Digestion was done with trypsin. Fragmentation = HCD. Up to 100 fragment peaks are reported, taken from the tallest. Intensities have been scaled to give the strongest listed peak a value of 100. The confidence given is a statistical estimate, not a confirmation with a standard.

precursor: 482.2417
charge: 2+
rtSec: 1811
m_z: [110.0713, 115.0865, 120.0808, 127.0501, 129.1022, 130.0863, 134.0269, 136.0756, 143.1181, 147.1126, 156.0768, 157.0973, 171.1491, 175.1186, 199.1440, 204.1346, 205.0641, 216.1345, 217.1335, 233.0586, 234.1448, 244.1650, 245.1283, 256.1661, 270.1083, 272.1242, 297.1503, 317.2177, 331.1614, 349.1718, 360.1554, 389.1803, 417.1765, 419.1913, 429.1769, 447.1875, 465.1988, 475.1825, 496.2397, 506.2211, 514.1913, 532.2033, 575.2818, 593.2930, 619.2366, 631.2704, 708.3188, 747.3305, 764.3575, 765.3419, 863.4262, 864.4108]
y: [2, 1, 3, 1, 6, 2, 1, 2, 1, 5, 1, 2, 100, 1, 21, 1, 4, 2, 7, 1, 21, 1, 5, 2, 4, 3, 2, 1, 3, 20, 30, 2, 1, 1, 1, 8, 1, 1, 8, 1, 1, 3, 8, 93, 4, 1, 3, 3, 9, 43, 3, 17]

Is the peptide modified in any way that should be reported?
Yes - deamidation on N4.

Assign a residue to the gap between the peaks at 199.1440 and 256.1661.
Gap: 57.0221 | Match: glycine (G) | Residue mass: 57.0215

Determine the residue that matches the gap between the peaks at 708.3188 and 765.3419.
A gap of 57.0231 fits glycine (G), residue mass 57.0215.

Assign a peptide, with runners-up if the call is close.
1. VVGN(deam)PFDSK	99%

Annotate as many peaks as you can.
171.1491: a2; 593.2930: y5; 765.3419: y7; 360.1554: int. N(deam)PF; 199.1440: b2; 234.1448: y2; 349.1718: y3; 864.4108: y8; 575.2818: y5-H2O; 447.1875: int. PFDS; 496.2397: y4; 217.1335: int. PF-CO; 129.1022: y1-H2O; 147.1126: y1; 245.1283: int. PF; 270.1083: int. GN(deam)P; 120.0808: imm F; 272.1242: int. VGN(deam); 708.3188: y6; 331.1614: y3-H2O; 747.3305: y7-H2O; 256.1661: b3; 216.1345: y2-H2O; 157.0973: int. VG; 130.0863: y1-NH3; 297.1503: y5++; 417.1765: int. GN(deam)PF; 475.1825: int. N(deam)PFD

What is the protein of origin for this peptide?
Aldehyde dehydrogenase, mitochondrial (ALDH2, P05091), residues 347 to 355.

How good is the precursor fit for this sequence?
Taking 482.2427 as the calculated m/z, the error equals -2.1 ppm.